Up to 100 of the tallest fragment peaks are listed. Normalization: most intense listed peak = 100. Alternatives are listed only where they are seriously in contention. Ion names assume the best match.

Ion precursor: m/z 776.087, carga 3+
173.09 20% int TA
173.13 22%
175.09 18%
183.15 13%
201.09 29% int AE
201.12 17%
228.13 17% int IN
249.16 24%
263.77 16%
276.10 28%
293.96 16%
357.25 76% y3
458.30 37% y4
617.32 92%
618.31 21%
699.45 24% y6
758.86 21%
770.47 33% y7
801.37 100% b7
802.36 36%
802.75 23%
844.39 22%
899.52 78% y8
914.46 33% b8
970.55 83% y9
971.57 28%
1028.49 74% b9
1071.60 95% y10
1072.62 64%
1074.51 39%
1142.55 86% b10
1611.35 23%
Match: ADRDITEINNLTAEAIQTPLK - good
Modifications: none | Molecular formula: C99H168N28O36 | Monoisotopic mass: 2325.2176 Da | Matched intensity: 60% | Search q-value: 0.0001 | From protein: Borealin (Cdca8, Q8BHX3) | Position in protein: 89-109 | Taxon: Mus musculus | Residues the ladder does not order: A1-E7, I16-Q17, P19-K21

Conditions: The sample analysed here came from Mus musculus. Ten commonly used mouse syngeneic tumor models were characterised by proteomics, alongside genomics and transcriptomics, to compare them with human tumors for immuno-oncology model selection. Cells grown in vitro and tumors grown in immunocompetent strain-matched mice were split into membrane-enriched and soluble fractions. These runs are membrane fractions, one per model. The sample: strain: 4T1; tumor type: breast cancer; extract: membrane-enriched fraction. Proteins were cut into peptides with trypsin. For these measurements the instrument was Q Exactive and fragmentation was done by HCD.